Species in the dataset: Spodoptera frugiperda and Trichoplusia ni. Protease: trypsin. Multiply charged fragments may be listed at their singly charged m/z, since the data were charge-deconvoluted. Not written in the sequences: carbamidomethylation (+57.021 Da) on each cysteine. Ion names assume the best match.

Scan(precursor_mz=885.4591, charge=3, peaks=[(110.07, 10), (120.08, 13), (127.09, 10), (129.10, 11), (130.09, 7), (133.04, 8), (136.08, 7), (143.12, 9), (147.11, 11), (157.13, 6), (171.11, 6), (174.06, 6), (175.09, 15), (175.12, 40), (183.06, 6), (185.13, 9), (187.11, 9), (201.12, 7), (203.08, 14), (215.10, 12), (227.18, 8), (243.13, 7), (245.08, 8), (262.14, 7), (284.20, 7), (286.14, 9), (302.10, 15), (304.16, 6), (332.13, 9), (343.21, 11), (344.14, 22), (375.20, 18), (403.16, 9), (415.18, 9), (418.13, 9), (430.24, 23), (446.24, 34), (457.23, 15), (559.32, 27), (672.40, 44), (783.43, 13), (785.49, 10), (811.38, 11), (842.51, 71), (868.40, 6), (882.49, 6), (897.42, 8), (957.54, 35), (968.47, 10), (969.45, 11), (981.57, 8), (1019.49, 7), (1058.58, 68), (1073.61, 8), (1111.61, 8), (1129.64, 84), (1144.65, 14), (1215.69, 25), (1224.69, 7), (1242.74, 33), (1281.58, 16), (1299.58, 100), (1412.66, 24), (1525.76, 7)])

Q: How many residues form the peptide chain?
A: Length: 26 residues.

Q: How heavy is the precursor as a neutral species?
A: Neutral mass: 2653.355 Da; formula: (m/z − 1.00728) × 3.

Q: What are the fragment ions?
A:
* 175.12 = y1 +R
* 304.16 = y2 +E
* 375.20 = y3 +A
* 446.24 = y4 +A
* 559.32 = y5 +L
* 672.40 = y6 +L
* 785.49 = y7 +I
* 842.51 = y8 +G
* 957.54 = y9 +D
* 1058.58 = y10 +T
* 1129.64 = y11 +A
* 203.08 = b2 +AM
* 332.13 = b3 +E
* 403.16 = b4 +A
* 811.38 = b8
* 868.40 = b9 +G
* 969.45 = b10 +T
* 1299.58 = b13 +CLG
* 1412.66 = b14 +I
* 1525.76 = b15 +L
* 1111.61 = y11-H2O
* 1224.69 = y12-H2O
* 1281.58 = b13-H2O
* 175.09 = a2
* 143.12 = internal LG-CO
* 157.13 = internal AI-CO
* 171.11 = internal LG
* 185.13 = internal AI
* 201.12 = internal IS
* 227.18 = internal IL
* 284.20 = internal LGI
* 110.07 = Imm-H
* 133.04 = Imm-C(cam)

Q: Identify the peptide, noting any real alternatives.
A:
1. AMEAISHAGTCLGILATDGILLAAER	confident, 99%

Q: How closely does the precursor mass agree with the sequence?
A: By calculation the m/z is 885.4595, which means an error of -0.5 ppm.

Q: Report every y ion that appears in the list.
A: y1, y2, y3, y4, y5, y6, y7, y8, y9, y10 and y11.

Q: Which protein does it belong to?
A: Proteasome subunit alpha type-4 (SFRICE_003436, A0A2H1WB52, Spodoptera frugiperda), residues 260 to 285; the same sequence is also encoded elsewhere (other genes: 2).